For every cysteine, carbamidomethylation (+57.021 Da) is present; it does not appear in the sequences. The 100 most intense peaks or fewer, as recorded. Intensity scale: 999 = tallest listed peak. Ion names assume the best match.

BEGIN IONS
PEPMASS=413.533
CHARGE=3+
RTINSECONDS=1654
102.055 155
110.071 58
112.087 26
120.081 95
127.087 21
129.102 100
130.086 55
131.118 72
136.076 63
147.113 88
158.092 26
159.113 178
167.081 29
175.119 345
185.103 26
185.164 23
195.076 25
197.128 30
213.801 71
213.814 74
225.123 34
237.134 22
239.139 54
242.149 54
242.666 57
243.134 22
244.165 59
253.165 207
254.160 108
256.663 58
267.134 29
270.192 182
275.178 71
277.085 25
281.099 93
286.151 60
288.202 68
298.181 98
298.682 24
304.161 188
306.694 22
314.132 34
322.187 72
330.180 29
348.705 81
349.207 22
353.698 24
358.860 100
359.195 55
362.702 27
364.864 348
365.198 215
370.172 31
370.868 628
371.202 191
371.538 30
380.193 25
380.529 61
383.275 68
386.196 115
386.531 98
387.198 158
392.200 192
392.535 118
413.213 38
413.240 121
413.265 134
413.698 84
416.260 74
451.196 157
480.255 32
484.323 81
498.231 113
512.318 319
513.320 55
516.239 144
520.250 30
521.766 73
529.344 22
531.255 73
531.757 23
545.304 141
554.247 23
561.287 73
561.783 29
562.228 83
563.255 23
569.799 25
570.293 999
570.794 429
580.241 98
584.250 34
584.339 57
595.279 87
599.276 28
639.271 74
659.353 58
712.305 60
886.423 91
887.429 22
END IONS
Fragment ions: 175.119 y1, 304.161 y2, 451.196 y3, 580.241 y4, 563.255 y8²⁺, 270.192 b2, 383.275 b3, 512.318 b4, 256.663 b4²⁺, 659.353 b5, 330.180 b5²⁺, 158.092 y1-NH3, 286.151 y2-H2O, 387.198 y3-CH4SO, 516.239 y4-CH4SO, 562.228 y4-H2O, 531.255 y8-CH4SO²⁺, 554.247 y8-H2O²⁺, 253.165 b2-NH3, 127.087 b2-NH3²⁺, 484.323 a4, 392.200 parent-CH4SO³⁺, 102.055 immonium E, 112.087 immonium R-NH3, 392.535 parent-CH4SO³⁺ M+1, 513.320 b4 M+1, 531.757 y8-CH4SO²⁺ M+1
Proposed sequence: LRLEM[Oxidation]EM[Oxidation]ER [0.99]
Modifications: oxidation on M5 and oxidation on M7; Elemental formula: C49H87N15O18S2; Theoretical neutral mass: 1237.5795 Da; Species: Mus musculus; Observed mass: 1237.577 Da; Residues the ladder does not order: none

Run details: The sample was obtained from Mus musculus. Sample details: material: brain lysate; extract: RNA pulldown eluate (biotin elution). The digesting enzyme was trypsin. The experiment used Q Exactive HF as its mass spectrometer.